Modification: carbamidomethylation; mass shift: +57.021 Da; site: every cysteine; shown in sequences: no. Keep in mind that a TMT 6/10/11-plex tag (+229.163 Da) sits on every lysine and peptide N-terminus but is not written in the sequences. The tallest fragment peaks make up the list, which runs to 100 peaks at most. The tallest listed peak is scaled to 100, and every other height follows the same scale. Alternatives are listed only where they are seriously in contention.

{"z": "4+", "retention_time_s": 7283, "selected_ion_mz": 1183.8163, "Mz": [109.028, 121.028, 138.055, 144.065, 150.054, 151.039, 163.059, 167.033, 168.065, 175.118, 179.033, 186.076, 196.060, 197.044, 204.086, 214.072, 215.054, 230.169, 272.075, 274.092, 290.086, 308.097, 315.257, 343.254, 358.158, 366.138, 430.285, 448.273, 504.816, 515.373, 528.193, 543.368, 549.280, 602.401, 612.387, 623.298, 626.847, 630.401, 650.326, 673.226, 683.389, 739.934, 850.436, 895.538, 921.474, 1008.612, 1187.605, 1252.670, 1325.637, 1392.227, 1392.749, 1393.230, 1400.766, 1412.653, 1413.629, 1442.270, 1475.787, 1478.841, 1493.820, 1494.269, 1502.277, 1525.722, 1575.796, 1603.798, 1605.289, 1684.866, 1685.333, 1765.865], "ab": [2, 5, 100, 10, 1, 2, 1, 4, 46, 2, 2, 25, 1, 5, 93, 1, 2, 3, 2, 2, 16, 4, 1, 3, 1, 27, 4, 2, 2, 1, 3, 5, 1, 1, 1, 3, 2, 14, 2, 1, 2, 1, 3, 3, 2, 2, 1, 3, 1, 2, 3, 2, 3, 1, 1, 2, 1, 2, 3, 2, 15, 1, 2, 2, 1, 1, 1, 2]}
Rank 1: LSLSPPAIEDLLLSSN(HexNAc4Hex5NeuGc1)ASLTCTLR with an M+2 precursor - 90%
Modified residues: an N-glycan of composition HexNAc4Hex5NeuGc1 on N16; Theoretical neutral mass: 4729.1974 Da; Matched intensity: 81%; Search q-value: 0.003; Neutral mass: 4731.236 Da (M+2 peak)
Annotation: {"138.06": "HexNAc fragment", "144.07": "HexNAc fragment", "168.07": "HexNAc-2H2O", "175.12": "y1", "186.08": "HexNAc-H2O", "204.09": "HexNAc", "230.17": "tag ion", "290.09": "NeuGc-H2O", "308.10": "NeuGc", "315.26": "a1", "343.25": "b1", "358.16": "internal-IED", "366.14": "HexHexNAc", "430.29": "b2", "515.37": "a3", "528.19": "Hex2HexNAc", "543.37": "b3", "549.28": "y4", "602.40": "a4", "612.39": "b4-H2O", "623.30": "internal-PPAIED", "630.40": "b4", "650.33": "y5", "850.44": "y7", "895.54": "b7", "921.47": "y8", "1008.61": "b8", "1400.77": "Y0++", "1478.84": "b12", "1684.87": "Y3++"}

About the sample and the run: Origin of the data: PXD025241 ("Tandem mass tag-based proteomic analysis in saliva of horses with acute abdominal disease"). The sample comes from Equus caballus. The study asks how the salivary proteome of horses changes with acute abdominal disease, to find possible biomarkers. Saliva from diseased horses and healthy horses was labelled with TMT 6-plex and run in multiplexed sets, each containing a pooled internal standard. The sample: material: saliva; mixed conditions: acute abdominal disease and healthy horses with pooled internal standard. Protein digestion was performed with trypsin. Data were collected on Q Exactive Plus.